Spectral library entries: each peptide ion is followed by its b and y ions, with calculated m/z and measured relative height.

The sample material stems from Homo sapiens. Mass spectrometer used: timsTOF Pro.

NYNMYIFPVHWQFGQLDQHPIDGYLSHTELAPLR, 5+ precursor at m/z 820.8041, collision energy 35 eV
278.114 64 b2
385.256 11 y3
392.156 100 b3
468.767 42 y8(2+)
512.283 72 y9(2+)
523.197 46 b4
569.377 39 y5
650.356 84 y11(2+)
678.867 64 y12(2+)
686.260 23 b5
698.420 33 y6
736.381 36 y13(2+)
797.369 50 b12(2+)
799.344 31 b6
799.467 12 y7
841.449 49 y15(2+)
899.414 32 b14(2+)
909.979 10 y16(2+)
1023.558 19 y9
1136.642 19 y10
1152.093 15 y20(2+)
1180.603 8 y21(2+)
1315.126 26 b21(2+)
1411.206 19 y24(2+)
1471.754 19 y13
1479.736 19 y25(2+)

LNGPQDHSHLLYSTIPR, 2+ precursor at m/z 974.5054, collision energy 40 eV
573.336 100 y5
625.294 74 b6
849.483 77 y7
962.567 54 y8
1212.612 77 b11
1676.839 14 b15

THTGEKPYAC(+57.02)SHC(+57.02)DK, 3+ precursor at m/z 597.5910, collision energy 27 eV
239.114 56 b2
376.190 41 b7(2+)
526.226 43 b5
569.226 44 y9(2+)
616.772 56 b11(2+)
646.261 21 y5
654.321 9 b6
726.306 20 y12(2+)
776.830 100 y13(2+)
806.292 74 y6
877.329 19 y7
985.474 9 b9
1040.392 48 y8
1137.445 34 y9

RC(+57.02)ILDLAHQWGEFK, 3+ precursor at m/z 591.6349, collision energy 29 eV
294.181 67 y2
466.225 69 y7(2+)
480.245 39 y4
490.261 100 b8(2+)
543.307 49 b4
554.290 62 b9(2+)
558.285 95 y9(2+)
615.799 33 y10(2+)
647.330 64 b10(2+)
658.334 73 b5
666.325 36 y5
675.840 67 b11(2+)
740.362 73 b12(2+)
771.418 40 b6
794.383 24 y6
813.896 55 b13(2+)
842.455 61 b7
931.442 20 y7
979.514 91 b8
1002.479 45 y8
1107.573 35 b9

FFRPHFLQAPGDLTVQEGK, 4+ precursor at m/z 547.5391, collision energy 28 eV
333.177 59 y3
416.716 38 b6(2+)
461.235 95 y4
537.288 100 b8(2+)
560.304 50 y5
572.806 75 b9(2+)
661.352 53 y6
685.357 41 b5
707.357 100 b12(2+)
832.425 39 b6
945.509 83 b7
1073.568 56 b8
1144.605 22 b9

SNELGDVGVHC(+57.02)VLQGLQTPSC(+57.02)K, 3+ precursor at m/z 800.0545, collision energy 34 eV
331.125 47 b3
417.213 76 y7(2+)
444.209 47 b4
445.724 49 y8(2+)
491.228 64 y4
509.753 73 y9(2+)
566.295 70 y10(2+)
584.756 65 b11(2+)
592.276 65 y5
616.257 38 b6
634.290 93 b12(2+)
690.832 32 b13(2+)
715.326 23 b7
720.334 9 y6
754.862 67 b14(2+)
764.374 44 y13(2+)
833.419 23 y7
842.419 57 y15(2+)
890.440 22 y8
891.953 26 y16(2+)
954.468 38 b18(2+)
977.977 71 y18(2+)
1018.499 48 y9
1034.519 100 y19(2+)
1099.041 94 y20(2+)
1131.583 21 y10
1156.062 9 y21(2+)
1230.651 25 y11

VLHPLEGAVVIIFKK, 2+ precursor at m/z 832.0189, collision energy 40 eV
350.219 79 b3
648.444 10 y5
689.398 40 b6
746.420 19 b7
846.581 21 y7
916.525 44 b9
974.640 100 y9
1015.594 32 b10
1103.682 38 y10
1128.678 25 b11
1241.762 11 b12
1313.819 19 y12
1388.830 55 b13